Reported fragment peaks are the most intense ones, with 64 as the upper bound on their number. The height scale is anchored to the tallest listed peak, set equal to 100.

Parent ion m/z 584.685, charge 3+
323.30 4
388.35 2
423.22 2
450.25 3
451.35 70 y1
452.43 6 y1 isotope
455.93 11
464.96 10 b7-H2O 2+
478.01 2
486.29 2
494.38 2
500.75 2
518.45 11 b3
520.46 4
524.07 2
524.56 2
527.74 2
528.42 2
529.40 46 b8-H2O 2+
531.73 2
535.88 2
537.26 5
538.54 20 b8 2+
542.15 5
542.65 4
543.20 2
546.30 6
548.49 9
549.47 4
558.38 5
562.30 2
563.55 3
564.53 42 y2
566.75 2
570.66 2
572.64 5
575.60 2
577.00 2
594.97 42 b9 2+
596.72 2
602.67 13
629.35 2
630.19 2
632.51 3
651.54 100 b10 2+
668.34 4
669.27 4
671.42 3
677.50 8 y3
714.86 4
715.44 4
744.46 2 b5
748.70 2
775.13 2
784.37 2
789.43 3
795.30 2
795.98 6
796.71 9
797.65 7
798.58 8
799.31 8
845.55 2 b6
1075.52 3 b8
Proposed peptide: [TMTpro]-GGVPETTELLK[TMTpro]
P(correct): 98%
Calculated mass: 1751.0326 Da
Backbone bonds with an ion: 6 of 10
Source protein: Aldehyde dehydrogenase, dimeric NADP-preferring (Aldh3a1, P47739)
Position in protein: 168-178
Taxon: Mus musculus

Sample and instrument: Material from Mus musculus was analysed. Sample details: material: retina; mixed conditions: nine mouse strains at 4, 12 and 18 months, both sexes, plus pooled carrier channel. The proteins were cleaved with trypsin. Fragment spectra were generated by CID and measured on Orbitrap Eclipse. Fragment m/z values are accurate only to about 0.5.